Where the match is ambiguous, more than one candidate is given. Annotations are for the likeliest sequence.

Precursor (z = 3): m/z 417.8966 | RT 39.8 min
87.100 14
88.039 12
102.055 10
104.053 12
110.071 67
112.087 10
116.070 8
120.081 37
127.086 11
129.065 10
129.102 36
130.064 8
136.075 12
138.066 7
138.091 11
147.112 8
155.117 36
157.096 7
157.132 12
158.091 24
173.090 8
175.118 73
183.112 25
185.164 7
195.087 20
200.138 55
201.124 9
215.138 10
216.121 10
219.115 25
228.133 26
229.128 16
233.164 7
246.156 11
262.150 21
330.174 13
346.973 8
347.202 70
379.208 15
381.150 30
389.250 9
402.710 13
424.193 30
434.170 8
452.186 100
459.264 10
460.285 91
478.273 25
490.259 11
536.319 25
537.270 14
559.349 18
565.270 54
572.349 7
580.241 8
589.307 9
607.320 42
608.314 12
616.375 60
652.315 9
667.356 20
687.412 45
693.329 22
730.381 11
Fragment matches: b5 = 452.186; y4 = 460.285; y1 = 175.118; y3 = 347.202; imm(H) = 110.071; y6 = 616.375; b6 = 565.270; y7 = 687.412; internal GV-CO = 129.102; a5 = 424.193; b4 = 381.150; internal AGV = 228.133; y1-NH3 = 158.091; b8 = 693.329; b2 = 195.087; y5 = 559.349; y2-NH3 = 229.128; y3-NH3 = 330.174; imm(D) = 88.039; y2 = 246.156; internal GA = 129.065; internal IT = 215.138; imm(R-NH3) = 112.087; internal TA = 173.090; internal GV = 157.096
Peptide: HGADAIAGVITAR 99%
Calculated monoisotopic mass: 1250.6731 Da | Error: -4.1 ppm | Cleavages seen: 10 of 12 | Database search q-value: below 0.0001 | Source protein: Putative NADH-quinone oxidoreductase, subunit G (NITMOv2_0163, A0A0K2G6N0) | Protein positions: 330-342 | Taxon: Nitrospira moscoviensis | Order taken from the database: H1-G2, A3-D4

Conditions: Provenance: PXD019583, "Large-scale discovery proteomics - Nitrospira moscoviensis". In terms of species, the sample is from Nitrospira moscoviensis. The sample: run type: fraction series; strain: M-1; genome: NZ_CP011801.1; material: cells; medium: NOB mineral salts medium with nitrite; setting: membrane bioreactor, steady state; extract: soluble protein fraction, high pH reversed-phase fractionated; fraction: high pH fraction 8. Digestion was done with trypsin. Instrument = Q Exactive.